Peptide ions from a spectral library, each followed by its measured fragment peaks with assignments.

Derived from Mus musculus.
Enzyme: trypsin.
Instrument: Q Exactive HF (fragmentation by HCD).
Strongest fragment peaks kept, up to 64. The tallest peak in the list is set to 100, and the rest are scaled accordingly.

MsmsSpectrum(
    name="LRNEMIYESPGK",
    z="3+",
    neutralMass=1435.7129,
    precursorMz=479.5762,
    msms=[(120.081, 69), (129.066, 2), (129.102, 33, "y1-H2O"), (130.086, 16, "y1-NH3"), (136.075, 55, "imm. Y"), (141.102, 6), (143.118, 5), (147.112, 23, "y1"), (158.091, 11), (159.092, 2), (165.102, 5), (167.081, 5), (169.097, 4), (171.076, 5), (173.128, 4), (175.118, 53), (177.102, 4), (185.091, 4), (186.123, 10, "y2-H2O"), (195.076, 5), (199.181, 5), (201.123, 6), (204.134, 13, "y2"), (212.103, 4), (213.086, 4), (215.138, 3), (227.101, 2), (233.164, 13), (249.159, 2), (251.150, 2), (253.165, 4, "b2-NH3"), (257.160, 6), (271.177, 4), (274.186, 100), (284.662, 15), (288.202, 7), (301.186, 33, "y3"), (356.672, 2), (357.172, 5), (363.180, 5), (388.218, 17, "y4"), (458.308, 31), (470.757, 22), (485.279, 9, "a4"), (513.276, 28, "b4"), (517.255, 8, "y5"), (578.714, 6), (595.343, 4), (613.400, 4), (616.322, 8, "a5"), (619.336, 5), (621.371, 5), (644.317, 28, "b5"), (667.328, 20), (680.323, 11, "y6"), (684.349, 19), (685.383, 32), (728.427, 2), (729.402, 9, "a6"), (757.395, 8, "b6"), (861.435, 3), (916.338, 5), (917.340, 5), (1046.381, 4)]
)
Estimated confidence: 99%

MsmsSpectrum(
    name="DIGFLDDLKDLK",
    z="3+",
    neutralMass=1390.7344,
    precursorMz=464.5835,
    msms=[(120.081, 36, "imm. F"), (126.091, 1), (129.102, 21, "y1-H2O"), (130.065, 1), (130.086, 7, "y1-NH3"), (133.060, 2), (136.075, 1), (138.091, 1), (141.102, 10), (143.117, 1), (147.112, 12, "y1"), (156.101, 16), (167.055, 1), (175.118, 1), (177.102, 36, "int(GF-CO)"), (183.112, 7), (184.096, 3), (201.123, 100, "a2"), (205.097, 11, "int(GF)"), (221.963, 2), (226.118, 2), (229.117, 8, "b2"), (233.164, 4), (242.185, 4, "y2-H2O"), (244.129, 2, "int(KD)"), (260.196, 17, "y2"), (273.158, 1), (286.139, 1, "b3"), (339.202, 1), (344.144, 9, "int(LDD)"), (357.212, 6, "y3-H2O"), (359.026, 4), (361.025, 17), (375.222, 6, "y3"), (429.232, 1), (431.086, 5), (454.229, 1), (457.228, 1, "int(LDDL)"), (472.239, 4, "int(DDLK)"), (480.275, 2, "y8++"), (503.316, 5, "y4"), (530.304, 2), (569.257, 2), (585.324, 2), (587.263, 7), (616.402, 5, "y5"), (682.340, 2), (700.348, 8), (731.430, 6, "y6"), (813.433, 1), (829.434, 1, "y7-NH3"), (846.452, 14, "y7"), (904.436, 4), (941.534, 1, "y8-H2O"), (959.536, 8, "y8")]
)
Estimated confidence: 99%

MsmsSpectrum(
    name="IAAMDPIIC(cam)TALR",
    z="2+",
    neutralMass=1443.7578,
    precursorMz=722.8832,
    msms=[(120.081, 58), (127.086, 12), (129.102, 34), (130.086, 12), (131.081, 14), (136.075, 30), (141.102, 8), (143.117, 4), (147.112, 18), (155.082, 4), (157.133, 25, "a2"), (159.076, 15), (159.090, 6), (169.097, 4), (169.133, 4), (171.112, 7), (173.128, 11), (175.090, 9, "int(AM-CO)"), (175.118, 40, "y1"), (183.112, 4), (183.148, 14, "int(PI-CO)"), (185.092, 4), (185.128, 61, "b2"), (185.165, 7), (186.124, 9), (197.128, 7), (199.180, 4), (201.123, 12), (203.084, 9, "int(AM)"), (211.143, 16, "int(PI)"), (215.137, 4), (219.148, 16), (226.118, 8), (240.135, 6), (244.165, 7), (247.075, 8, "int(MD)"), (247.144, 4), (255.144, 4), (256.165, 38, "b3"), (258.144, 11), (262.118, 4), (272.171, 4), (298.140, 5), (300.155, 7), (304.962, 8), (318.111, 12, "int(AMD)"), (354.070, 4), (372.080, 4), (389.145, 9, "int(AAMD)"), (472.283, 19), (472.772, 4), (521.248, 10), (620.316, 29, "y5"), (733.401, 31, "y6"), (846.485, 26, "y7"), (943.322, 4), (943.537, 100, "y8"), (1015.545, 8), (1045.593, 13), (1058.560, 26, "y9"), (1131.606, 13), (1189.604, 13, "y10"), (1260.638, 9, "y11"), (1345.628, 8)]
)
Estimated confidence: 99%

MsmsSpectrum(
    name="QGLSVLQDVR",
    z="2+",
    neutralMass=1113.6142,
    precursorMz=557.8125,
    msms=[(120.081, 30), (129.066, 7), (129.102, 73), (130.065, 6), (130.086, 20), (136.075, 36), (140.081, 7), (141.066, 8), (141.102, 11), (147.113, 32), (158.092, 12, "a2"), (159.091, 18), (159.113, 11, "int(SV-CO)"), (168.076, 28, "b2-H2O"), (169.133, 6), (170.060, 9), (173.128, 10, "int(LS-CO)"), (175.118, 45, "y1"), (183.113, 10, "int(LS-H2O)"), (183.149, 7), (186.087, 20, "b2"), (187.108, 6, "int(SV)"), (187.144, 7), (197.128, 6), (199.180, 6), (201.123, 11, "int(LS)"), (222.188, 8), (226.155, 14), (229.118, 5), (240.133, 6), (242.149, 6, "int(LQ)"), (244.165, 51), (247.109, 6), (254.147, 12), (257.160, 6, "y2-NH3"), (260.197, 6), (274.186, 100, "y2"), (281.161, 7, "b3-H2O"), (282.144, 15, "b3-NH3"), (288.203, 6), (299.172, 13, "b3"), (301.187, 9), (351.165, 17), (357.174, 7, "int(LQD)"), (368.191, 6, "b4-H2O"), (369.176, 15, "b4-NH3"), (389.215, 11, "y3"), (422.239, 8), (427.180, 7), (450.228, 5), (517.271, 20, "y4"), (548.807, 9, "prec-H2O++"), (573.316, 6), (616.365, 5), (630.356, 49, "y5"), (686.415, 6), (729.427, 26, "y6"), (731.390, 7), (801.428, 9), (816.455, 40, "y7"), (823.426, 10, "b8-H2O"), (929.537, 11, "y8"), (986.554, 9, "y9"), (987.515, 13)]
)
Estimated confidence: 99%

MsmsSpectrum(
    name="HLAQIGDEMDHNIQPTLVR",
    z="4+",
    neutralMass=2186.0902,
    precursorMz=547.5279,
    msms=[(120.081, 13), (127.050, 5), (129.102, 13), (130.086, 5), (136.076, 10), (147.112, 7), (171.112, 6, "int(IG)"), (173.055, 6, "int(GD)"), (173.129, 5), (175.118, 35, "y1"), (178.133, 5), (181.096, 5, "int(PT-H2O)"), (185.164, 5), (187.144, 6, "int(TL-CO)"), (198.057, 6), (199.107, 5, "int(PT)"), (201.122, 4), (211.628, 5), (215.138, 8, "int(TL)"), (217.082, 4, "int(DE-CO)"), (223.155, 34, "a2"), (225.625, 5, "b4++"), (245.076, 5, "int(DE)"), (251.120, 9), (251.149, 54, "b2"), (252.108, 10, "int(HN)"), (253.092, 9, "int(DH)"), (257.159, 5, "y2-NH3"), (274.187, 9, "y2"), (279.114, 6), (293.189, 10, "y5++"), (294.181, 6, "int(PTL-H2O)"), (304.175, 16, "b3-H2O"), (312.190, 6, "int(PTL)"), (322.186, 18, "b3"), (339.213, 13), (387.271, 14, "y3"), (422.249, 5, "a4"), (450.245, 62, "b4"), (488.318, 15, "y4"), (498.174, 3, "int(MDHN)"), (563.329, 10, "b5"), (567.360, 14, "y5-H2O"), (568.350, 8), (585.370, 100, "y5"), (592.254, 5), (624.275, 9, "b11++"), (681.295, 17, "b12++"), (696.403, 5, "y6-NH3"), (705.339, 5), (713.429, 8, "y6"), (714.883, 3), (735.375, 5, "b7"), (799.262, 6), (812.888, 5, "y14++"), (817.432, 6), (818.428, 9), (826.503, 5), (857.495, 3), (912.344, 6), (923.528, 5, "y8-NH3"), (940.566, 9), (1110.472, 8), (1111.457, 8)]
)
Estimated confidence: 99%